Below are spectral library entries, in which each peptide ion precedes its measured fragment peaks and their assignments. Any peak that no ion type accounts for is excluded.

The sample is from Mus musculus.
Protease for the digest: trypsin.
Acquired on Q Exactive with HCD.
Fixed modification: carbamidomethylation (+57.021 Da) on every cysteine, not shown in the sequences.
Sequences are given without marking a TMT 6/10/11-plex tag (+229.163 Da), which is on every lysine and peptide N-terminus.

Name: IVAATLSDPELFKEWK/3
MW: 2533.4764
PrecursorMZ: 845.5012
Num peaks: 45
120.081 5 F immonium
171.113 4 int VA
187.144 2 int TL-28
199.108 4 int PE-28
215.139 1 int TL
226.119 1 int AAT-18
227.103 7 int PE
230.170 100 cleaved tag
244.129 1 int AAT
315.259 27 a1
340.187 4 int PEL
343.199 2 int VAAT
343.254 44 b1
376.276 18 y1
414.329 5 a2
442.323 31 b2
485.367 3 a3
487.309 1 int KE
513.360 30 b3
524.833 5 y4^2
556.402 2 a4
562.356 17 y2
584.397 19 b4
598.366 3 y5^2
654.907 8 y6^2
655.409 9 y6^2 13C
657.451 1 a5
667.435 6 b5-18
673.385 3 y3-18
685.445 15 b5
691.397 11 y3
747.461 1 int ELFK
767.955 40 y8^2
768.457 42 y8^2 13C
780.521 4 b6-18
798.527 4 b6
885.556 2 b7
886.564 2 b7 13C
973.560 5 int PELFKE
982.578 4 b8-18
1000.588 23 b8
1048.651 3 y4
1195.723 3 y5
1534.897 3 y8
1535.903 4 y8 13C
Confidence in the match: very strong

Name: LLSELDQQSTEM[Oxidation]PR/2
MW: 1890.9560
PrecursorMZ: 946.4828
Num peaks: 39
112.088 3 R-17 immonium
157.109 2 y1-18
158.093 4 y1-17
175.119 8 y1
230.170 100 cleaved tag
255.145 12 y2-17
272.172 12 y2
315.259 27 a1
343.254 52 b1
355.209 16 y3-64
419.207 2 y3
428.344 6 a2
456.339 24 b2
484.252 3 y4-64
515.377 3 a3
525.360 2 b3-18
543.371 12 b3
585.300 2 y5-64
644.417 7 a4
654.403 4 b4-18
672.331 5 y6-64
672.413 24 b4
757.500 2 a5
785.498 10 b5
882.513 2 b6-18
900.525 31 b6
914.486 44 prec-64^2
914.988 54 prec-64^2 13C
928.449 25 y8-64
992.445 3 y8
1028.585 6 b7
1043.473 5 y9-64
1156.652 2 b8
1243.679 2 b9
1285.606 3 y11-64
1326.703 2 b10-18
1372.632 9 y12-64
1473.759 3 b11
1485.720 8 y13-64
Confidence in the match: very strong